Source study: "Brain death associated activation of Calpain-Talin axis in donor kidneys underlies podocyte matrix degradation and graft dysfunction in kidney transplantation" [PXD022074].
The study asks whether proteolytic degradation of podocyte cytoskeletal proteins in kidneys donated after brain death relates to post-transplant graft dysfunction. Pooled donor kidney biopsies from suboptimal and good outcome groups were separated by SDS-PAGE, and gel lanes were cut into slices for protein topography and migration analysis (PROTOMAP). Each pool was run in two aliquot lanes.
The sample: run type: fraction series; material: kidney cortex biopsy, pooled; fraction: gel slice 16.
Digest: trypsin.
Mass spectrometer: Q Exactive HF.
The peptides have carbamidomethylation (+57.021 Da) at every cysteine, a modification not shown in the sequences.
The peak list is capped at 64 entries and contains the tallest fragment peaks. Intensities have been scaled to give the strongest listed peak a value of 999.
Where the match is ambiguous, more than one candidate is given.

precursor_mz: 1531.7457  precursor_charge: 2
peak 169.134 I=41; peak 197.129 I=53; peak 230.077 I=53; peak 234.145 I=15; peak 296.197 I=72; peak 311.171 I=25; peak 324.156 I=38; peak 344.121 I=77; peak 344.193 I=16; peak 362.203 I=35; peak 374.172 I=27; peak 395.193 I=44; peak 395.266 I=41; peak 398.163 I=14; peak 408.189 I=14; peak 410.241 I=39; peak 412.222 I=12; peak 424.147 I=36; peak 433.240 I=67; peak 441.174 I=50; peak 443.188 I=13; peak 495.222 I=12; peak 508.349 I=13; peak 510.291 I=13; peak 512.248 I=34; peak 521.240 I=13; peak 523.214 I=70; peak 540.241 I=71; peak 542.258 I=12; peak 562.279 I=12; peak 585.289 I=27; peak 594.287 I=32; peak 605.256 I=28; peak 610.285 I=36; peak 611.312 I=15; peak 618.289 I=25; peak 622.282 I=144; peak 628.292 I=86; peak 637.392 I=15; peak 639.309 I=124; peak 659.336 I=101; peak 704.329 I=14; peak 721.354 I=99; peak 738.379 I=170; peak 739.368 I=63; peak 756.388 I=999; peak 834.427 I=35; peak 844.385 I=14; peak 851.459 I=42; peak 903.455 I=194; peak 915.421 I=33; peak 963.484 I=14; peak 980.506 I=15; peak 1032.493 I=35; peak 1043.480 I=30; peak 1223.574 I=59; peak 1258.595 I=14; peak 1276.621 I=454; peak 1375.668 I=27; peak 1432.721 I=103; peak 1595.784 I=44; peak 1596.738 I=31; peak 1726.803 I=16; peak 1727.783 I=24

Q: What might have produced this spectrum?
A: DNNPVVVLENELMYGVPFEFPPEAQSK
How sure: 98%
Alternatives: none

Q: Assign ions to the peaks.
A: {"y7": 756.388, "y11": 1276.621, "y8": 903.455, "b7": 738.379, "b6-NH3": 622.282, "b6": 639.309, "y13": 1432.721, "y6": 659.336, "b7-NH3": 721.354, "b3": 344.121, "int PVV": 296.197, "b5": 540.241, "b5-NH3": 523.214, "y4": 433.240, "y7-NH3": 739.368, "b11": 1223.574, "b2": 230.077, "int PV": 197.129, "b4": 441.174, "int PPEA": 395.193, "y14": 1595.784, "b8": 851.459, "int PV-CO": 169.134, "int PVVV": 395.266, "int NPVV": 410.241, "int PPE": 324.156, "b4-NH3": 424.147, "int PPEAQS": 610.285, "y3": 362.203, "y9": 1032.493, "b8-NH3": 834.427, "a5": 512.248, "int ELM": 374.172, "int PFEFP": 618.289, "int NPV": 311.171, "y15": 1726.803, "y3-H2O": 344.193, "y2": 234.145, "b9": 980.506, "a6": 611.312, "int PVVVLE": 637.392, "y11-H2O": 1258.595, "b9-NH3": 963.484, "int PVVVL": 508.349, "int PFEF": 521.240, "y5": 562.279}

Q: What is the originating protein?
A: Pyruvate dehydrogenase E1 component subunit beta, mitochondrial (PDHB, P11177), residues 193 to 219.